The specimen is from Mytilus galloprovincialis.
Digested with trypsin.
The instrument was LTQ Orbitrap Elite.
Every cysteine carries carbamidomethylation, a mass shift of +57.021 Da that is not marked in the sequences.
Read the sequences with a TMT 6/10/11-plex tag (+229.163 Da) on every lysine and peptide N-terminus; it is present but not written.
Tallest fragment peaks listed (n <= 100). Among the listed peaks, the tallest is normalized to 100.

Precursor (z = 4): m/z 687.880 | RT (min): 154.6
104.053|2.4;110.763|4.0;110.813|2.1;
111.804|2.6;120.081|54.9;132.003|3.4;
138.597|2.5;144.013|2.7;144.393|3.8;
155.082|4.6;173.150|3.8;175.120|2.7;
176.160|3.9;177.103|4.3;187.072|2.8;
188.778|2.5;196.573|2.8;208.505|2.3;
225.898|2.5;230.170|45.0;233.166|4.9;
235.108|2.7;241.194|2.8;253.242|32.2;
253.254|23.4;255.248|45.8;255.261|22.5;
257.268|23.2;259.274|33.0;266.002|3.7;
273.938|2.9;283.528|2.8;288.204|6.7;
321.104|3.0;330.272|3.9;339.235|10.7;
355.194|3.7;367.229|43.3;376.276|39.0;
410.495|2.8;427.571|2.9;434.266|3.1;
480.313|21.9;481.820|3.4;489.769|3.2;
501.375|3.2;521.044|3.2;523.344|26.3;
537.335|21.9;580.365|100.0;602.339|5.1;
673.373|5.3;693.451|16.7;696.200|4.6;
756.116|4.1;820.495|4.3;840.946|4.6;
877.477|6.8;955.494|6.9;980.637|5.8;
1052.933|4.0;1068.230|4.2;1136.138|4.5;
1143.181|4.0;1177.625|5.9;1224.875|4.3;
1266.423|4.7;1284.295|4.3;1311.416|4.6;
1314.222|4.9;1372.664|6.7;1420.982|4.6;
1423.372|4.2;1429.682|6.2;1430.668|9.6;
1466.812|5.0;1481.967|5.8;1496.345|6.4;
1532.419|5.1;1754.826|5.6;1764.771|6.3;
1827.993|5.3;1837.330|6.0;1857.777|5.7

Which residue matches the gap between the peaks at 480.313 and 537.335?
The interval measures 57.022 and matches glycine (G), residue mass 57.021.

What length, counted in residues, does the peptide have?
Its length is 19 residues.

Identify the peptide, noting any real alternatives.
1. HIGPGADEKGEMLDFLGFK (prob. 99%)

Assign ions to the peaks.
376.28 (y(1)) | 523.34 (y(2)) | 580.37 (y(3)) | 693.45 (y(4)) | 367.23 (b(1)) | 480.31 (b(2)) | 537.34 (b(3)) | 877.48 (b(7)) | 840.95 (b(12)(2+)) | 339.24 (a(1)) | 155.08 (internal-GP) | 187.07 (internal-AD) | 602.34 (internal-DEK) | 673.37 (internal-ADEK) | 104.05 (Imm-M) | 120.08 (Imm-F) | 230.17 (whole tag)

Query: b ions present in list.
b1, b2, b3, b7 and b12.

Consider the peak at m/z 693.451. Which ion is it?
That's y(4) at m/z 693.451, in other words the last 4 residues (LGFK), charge 1+.